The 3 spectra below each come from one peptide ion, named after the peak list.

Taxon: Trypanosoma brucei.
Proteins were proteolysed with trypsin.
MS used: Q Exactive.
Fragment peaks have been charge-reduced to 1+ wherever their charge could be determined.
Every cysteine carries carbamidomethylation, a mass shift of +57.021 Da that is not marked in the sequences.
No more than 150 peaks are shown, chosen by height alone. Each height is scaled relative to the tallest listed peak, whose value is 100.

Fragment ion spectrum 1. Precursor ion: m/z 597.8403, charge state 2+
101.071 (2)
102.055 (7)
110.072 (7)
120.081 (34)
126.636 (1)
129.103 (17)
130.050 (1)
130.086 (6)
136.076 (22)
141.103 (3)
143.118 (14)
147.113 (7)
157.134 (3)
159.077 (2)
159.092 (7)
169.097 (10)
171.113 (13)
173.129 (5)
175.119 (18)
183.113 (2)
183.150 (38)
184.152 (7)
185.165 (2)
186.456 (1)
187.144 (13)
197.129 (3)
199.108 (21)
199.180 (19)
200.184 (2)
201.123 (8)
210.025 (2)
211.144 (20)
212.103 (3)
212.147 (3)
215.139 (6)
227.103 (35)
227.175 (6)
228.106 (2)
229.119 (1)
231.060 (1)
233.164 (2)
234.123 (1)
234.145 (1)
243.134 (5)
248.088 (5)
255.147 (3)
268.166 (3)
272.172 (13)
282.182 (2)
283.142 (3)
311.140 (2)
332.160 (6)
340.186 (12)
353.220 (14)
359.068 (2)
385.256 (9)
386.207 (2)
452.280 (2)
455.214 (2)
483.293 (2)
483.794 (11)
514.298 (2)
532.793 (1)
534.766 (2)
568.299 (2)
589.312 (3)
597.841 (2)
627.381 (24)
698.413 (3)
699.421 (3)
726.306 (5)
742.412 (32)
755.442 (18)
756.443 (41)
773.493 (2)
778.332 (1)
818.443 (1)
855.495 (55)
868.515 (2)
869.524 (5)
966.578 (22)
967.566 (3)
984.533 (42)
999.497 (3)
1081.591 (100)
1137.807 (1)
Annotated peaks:
175.119 y_1
272.172 y_2
385.256 y_3
514.298 y_4
627.381 y_5
742.412 y_6
855.495 y_7
984.533 y_8
1081.591 y_9
211.144 b_2
340.186 b_3
568.299 b_5
255.147 y_2-NH3
532.793 y_9-NH3^2+
183.150 a_2
597.841 precursor^2+
199.108 PE-CO internal
201.123 LD-CO internal
215.139 EL-CO internal
227.103 PE internal
229.119 LD internal
243.134 EL internal
455.214 PELD internal
102.055 Imm-E
184.152 a_2 iso1
212.147 b_2 iso1
228.106 PE internal iso1
Peptide call: IPELDLEIPR
Reliability: very strong
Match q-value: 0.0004 | Protein: Zinc-finger protein ZPR1, putative (Tb05.26K5.690, Q57ZU8) | Residues: 131-140 | Measured neutral mass: 1193.666 Da

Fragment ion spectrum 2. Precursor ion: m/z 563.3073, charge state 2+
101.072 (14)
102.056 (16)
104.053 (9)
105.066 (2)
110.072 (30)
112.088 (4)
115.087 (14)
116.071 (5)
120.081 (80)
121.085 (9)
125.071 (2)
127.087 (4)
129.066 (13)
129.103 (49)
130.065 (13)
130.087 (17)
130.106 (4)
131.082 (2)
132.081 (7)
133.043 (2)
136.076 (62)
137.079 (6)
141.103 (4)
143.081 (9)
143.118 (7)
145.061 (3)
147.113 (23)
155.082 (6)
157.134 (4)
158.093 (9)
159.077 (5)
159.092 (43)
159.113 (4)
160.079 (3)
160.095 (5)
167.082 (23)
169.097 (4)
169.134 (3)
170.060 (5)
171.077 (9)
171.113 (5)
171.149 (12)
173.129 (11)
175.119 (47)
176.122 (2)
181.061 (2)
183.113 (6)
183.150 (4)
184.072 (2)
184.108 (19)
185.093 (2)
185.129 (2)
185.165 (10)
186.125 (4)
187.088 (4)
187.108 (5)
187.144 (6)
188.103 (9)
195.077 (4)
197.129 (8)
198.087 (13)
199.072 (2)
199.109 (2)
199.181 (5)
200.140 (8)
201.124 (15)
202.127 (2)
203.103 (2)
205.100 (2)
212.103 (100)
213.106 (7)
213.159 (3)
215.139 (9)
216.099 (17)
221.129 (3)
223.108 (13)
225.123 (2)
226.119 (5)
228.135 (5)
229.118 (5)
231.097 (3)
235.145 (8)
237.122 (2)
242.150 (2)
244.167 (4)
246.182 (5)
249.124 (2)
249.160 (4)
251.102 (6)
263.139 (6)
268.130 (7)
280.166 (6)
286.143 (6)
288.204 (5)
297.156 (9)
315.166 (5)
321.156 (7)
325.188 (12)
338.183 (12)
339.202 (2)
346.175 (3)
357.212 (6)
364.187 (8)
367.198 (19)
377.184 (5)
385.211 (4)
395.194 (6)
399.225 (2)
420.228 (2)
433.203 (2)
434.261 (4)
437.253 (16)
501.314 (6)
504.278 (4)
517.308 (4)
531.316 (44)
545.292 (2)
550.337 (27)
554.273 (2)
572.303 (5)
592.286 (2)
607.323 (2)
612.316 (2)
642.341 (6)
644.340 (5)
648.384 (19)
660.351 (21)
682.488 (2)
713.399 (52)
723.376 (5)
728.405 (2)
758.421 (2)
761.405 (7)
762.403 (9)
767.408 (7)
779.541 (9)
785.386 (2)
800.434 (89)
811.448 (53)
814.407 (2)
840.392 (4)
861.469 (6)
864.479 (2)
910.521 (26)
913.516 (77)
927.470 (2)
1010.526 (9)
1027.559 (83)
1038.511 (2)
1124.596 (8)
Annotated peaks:
175.119 y_1
501.314 y_4
648.384 y_5
811.448 y_6
910.521 y_7
216.099 b_2
315.166 b_3
158.093 y_1-NH3
198.087 b_2-H2O
199.072 b_2-NH3
297.156 b_3-H2O
188.103 a_2
346.175 TVY-H2O internal
364.187 TVY internal
112.088 Imm-R-NH3
120.081 Imm-F
136.076 Imm-Y
121.085 Imm-F iso1
137.079 Imm-Y iso1
176.122 y_1 iso1
Peptide call: NTVYFNLVR
Reliability: very strong
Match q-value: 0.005 | Protein: Uncharacterized protein (Tb04.26G5.240, Q585K2) | Residues: 56-64 | Measured neutral mass: 1124.600 Da

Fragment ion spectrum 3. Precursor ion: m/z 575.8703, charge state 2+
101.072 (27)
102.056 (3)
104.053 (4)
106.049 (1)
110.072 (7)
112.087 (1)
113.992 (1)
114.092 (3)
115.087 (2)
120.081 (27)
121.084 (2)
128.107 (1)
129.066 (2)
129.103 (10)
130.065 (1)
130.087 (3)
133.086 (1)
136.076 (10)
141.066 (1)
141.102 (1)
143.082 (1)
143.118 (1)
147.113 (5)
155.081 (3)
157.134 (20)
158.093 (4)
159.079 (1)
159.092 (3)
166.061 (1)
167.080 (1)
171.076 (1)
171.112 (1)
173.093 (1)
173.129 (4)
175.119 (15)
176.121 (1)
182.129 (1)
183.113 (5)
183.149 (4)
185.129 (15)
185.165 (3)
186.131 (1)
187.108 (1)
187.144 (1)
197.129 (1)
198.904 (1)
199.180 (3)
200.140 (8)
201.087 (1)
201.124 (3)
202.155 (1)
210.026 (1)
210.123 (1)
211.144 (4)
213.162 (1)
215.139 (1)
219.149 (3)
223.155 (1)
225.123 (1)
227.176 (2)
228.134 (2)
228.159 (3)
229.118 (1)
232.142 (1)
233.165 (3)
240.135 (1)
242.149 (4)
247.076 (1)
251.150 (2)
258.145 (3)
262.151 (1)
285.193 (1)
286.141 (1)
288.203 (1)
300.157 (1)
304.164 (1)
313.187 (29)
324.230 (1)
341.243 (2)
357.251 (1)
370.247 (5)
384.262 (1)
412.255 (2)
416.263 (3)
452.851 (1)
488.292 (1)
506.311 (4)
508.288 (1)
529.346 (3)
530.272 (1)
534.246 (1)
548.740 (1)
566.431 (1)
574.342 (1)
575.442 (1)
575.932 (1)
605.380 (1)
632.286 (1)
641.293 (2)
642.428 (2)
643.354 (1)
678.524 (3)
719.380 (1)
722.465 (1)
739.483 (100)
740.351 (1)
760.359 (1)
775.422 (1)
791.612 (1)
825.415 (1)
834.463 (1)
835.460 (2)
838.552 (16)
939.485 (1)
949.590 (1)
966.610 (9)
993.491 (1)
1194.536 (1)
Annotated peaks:
175.119 y_1
288.203 y_2
416.263 y_3
529.346 y_4
642.428 y_5
739.483 y_6
370.247 y_6^2+
838.552 y_7
966.610 y_8
185.129 b_2
313.187 b_3
412.255 b_4
158.093 y_1-NH3
949.590 y_8-NH3
157.134 a_2
285.193 a_3
384.262 a_4
183.149 PL-CO internal
197.129 VP internal
199.180 LL-CO internal
200.140 QV-CO internal
211.144 PL internal
227.176 LL internal
228.134 QV internal
242.149 LQ internal
324.230 PLL internal
101.072 Imm-Q
112.087 Imm-R-NH3
176.121 y_1 iso1
186.131 b_2 iso1
Peptide call: ALQVPLLQLR
Reliability: very strong
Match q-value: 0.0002 | Protein: Uncharacterized protein (Tb08.11J15.440, Q57YM8) | Residues: 380-389 | Measured neutral mass: 1149.726 Da